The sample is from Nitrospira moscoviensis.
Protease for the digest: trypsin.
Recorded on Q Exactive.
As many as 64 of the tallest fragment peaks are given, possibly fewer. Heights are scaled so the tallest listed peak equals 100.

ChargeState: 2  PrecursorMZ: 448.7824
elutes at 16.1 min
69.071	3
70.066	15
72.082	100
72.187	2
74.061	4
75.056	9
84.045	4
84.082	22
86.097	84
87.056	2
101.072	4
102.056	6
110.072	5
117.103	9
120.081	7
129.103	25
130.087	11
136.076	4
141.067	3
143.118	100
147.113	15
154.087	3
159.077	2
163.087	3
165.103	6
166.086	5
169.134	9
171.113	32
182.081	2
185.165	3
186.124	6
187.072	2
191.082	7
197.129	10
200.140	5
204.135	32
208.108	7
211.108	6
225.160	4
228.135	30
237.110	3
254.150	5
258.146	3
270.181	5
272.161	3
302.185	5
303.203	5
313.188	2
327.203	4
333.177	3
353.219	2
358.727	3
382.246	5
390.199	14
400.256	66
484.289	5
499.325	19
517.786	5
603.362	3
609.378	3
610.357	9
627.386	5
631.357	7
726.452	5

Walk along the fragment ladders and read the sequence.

Since the precursor at m/z 448.7824 has charge 2+, its neutral mass is 895.550 Da.

In the y series, reading runs from the C-terminus and begins at water plus a proton (19.018):
y1 147.113: +128.095 = K
y2 204.135: +57.022 = G
y3 303.203: +99.068 = V
y4 400.256: +97.053 = P
y5 499.325: +99.069 = V
y6 627.386: +128.061 = Q
y7 726.452: +99.066 = V
From the last y ion to the whole peptide (MH+): 170.11 = a gap that may be A + V, or G + L/I (this step gives no order)

Start at 1.007 (a proton) and follow the b series from the N-terminus:
b2 171.113: +170.106 = a gap that may be A + V, or G + L/I (this step gives no order)
b3 270.181: +99.068 = V

Combined: <gap 170.106>VQVPVGK. These steps give only the mass of each gap.

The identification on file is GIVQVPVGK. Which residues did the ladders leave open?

Gap 170.106 -> GI (170.106)
The whole peptide comes to 895.549 Da, against 895.550 measured.

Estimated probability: 0.99
Assignments: 70.07 P immonium | 72.08 V immonium | 84.05 Q-NH3 immonium | 84.08 K-NH3 immonium | 86.10 L/I immonium | 101.07 Q immonium | 129.10 y1-H2O+ | 130.09 y1-NH3+ | 143.12 a2+ | 147.11 y1+ | 169.13 internal VP-CO | 171.11 b2+ | 186.12 y2-H2O+ | 197.13 internal VP | 200.14 internal VQ-CO | 204.14 y2+ | 228.14 internal VQ | 254.15 internal PVG | 270.18 b3+ | 303.20 y3+ | 327.20 internal VQV | 353.22 internal VPVG | 382.25 y4-H2O+ | 400.26 y4+ | 499.33 y5+ | 610.36 y6-NH3+ | 627.39 y6+ | 726.45 y7+